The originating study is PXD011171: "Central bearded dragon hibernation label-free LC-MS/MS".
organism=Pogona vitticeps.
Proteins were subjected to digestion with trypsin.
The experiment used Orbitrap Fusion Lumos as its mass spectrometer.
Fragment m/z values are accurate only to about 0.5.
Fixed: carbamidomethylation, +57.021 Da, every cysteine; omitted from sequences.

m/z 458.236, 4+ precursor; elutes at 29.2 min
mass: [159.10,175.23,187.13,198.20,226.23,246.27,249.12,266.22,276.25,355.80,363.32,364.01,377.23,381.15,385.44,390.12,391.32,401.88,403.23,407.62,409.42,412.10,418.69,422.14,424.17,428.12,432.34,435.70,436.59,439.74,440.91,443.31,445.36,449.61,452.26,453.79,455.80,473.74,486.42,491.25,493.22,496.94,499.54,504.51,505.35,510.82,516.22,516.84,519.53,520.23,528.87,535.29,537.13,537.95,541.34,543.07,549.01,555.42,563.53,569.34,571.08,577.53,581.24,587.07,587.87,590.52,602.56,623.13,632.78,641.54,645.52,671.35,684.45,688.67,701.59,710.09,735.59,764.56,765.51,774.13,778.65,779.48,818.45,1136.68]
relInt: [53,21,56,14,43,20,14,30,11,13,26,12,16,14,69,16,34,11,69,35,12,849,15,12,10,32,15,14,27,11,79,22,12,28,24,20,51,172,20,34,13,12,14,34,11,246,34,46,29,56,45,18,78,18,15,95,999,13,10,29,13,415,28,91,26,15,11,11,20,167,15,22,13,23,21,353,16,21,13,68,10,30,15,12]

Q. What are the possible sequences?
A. ADPQHKPHRQMLSER
Confidence in the match: very strong
Next best: none

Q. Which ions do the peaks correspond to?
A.
y1 +R: 175.23
y3 +SE: 391.32
y8^2+: 528.87
y9^2+ +P: 577.53
y10^2+ +K: 641.54
y11^2+ +H: 710.09
y11^3+: 473.74
y14^3+ +DPQ: 587.07
b2 +AD: 187.13
b4 +PQ: 412.10
a2: 159.10
y13-17^3+ or y13-18^3+: 543.07
b5 or y13^3+: 549.01